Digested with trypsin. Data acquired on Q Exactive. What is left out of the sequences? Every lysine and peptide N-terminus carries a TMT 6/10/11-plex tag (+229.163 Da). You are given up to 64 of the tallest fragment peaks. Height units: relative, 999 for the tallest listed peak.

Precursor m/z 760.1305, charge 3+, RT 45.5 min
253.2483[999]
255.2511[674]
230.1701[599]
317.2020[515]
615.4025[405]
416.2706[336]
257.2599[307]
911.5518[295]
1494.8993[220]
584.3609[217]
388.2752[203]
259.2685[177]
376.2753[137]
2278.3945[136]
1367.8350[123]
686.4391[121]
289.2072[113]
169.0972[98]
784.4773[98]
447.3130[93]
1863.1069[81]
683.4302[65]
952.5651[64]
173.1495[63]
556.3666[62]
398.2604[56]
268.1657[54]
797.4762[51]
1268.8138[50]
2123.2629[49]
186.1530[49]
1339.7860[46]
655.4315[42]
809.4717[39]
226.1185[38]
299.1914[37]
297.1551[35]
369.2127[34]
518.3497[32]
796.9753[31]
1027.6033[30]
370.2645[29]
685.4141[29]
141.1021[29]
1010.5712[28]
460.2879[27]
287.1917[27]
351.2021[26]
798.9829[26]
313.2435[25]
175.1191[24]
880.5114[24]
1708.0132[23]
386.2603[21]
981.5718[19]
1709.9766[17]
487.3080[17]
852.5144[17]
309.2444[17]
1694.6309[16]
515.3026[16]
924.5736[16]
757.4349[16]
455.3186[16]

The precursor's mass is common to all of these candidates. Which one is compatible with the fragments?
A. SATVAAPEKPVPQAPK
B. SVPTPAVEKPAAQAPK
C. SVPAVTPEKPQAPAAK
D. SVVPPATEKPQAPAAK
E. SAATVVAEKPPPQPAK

Choice C (SVPAVTPEKPQAPAAK). b and y ions that find a matching peak: 2 for A, 9 for B, 17 for C, 13 for D and 3 for E.

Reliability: confident
What each peak is:
mz,ion
230.1701,intact tag
317.2020,b1
615.4025,y4
416.2706,b2
911.5518,y7
1494.8993,y10
584.3609,b4
388.2752,a2
376.2753,y1
1367.8350,b9
686.4391,y5
289.2072,a1
169.0972,int PA
784.4773,b6
447.3130,y2
1863.1069,y14
683.4302,b5
556.3666,a4
398.2604,b2-H2O
268.1657,int VPA
797.4762,y6-NH3
1268.8138,y8
655.4315,a5
809.4717,int PEKPQ
226.1185,int PQ
297.1551,int PQA
369.2127,int PAVT
518.3497,y3
796.9753,b11++
141.1021,int PA-CO
1010.5712,b8
880.5114,int PEKPQA
487.3080,int EK
455.3186,int KP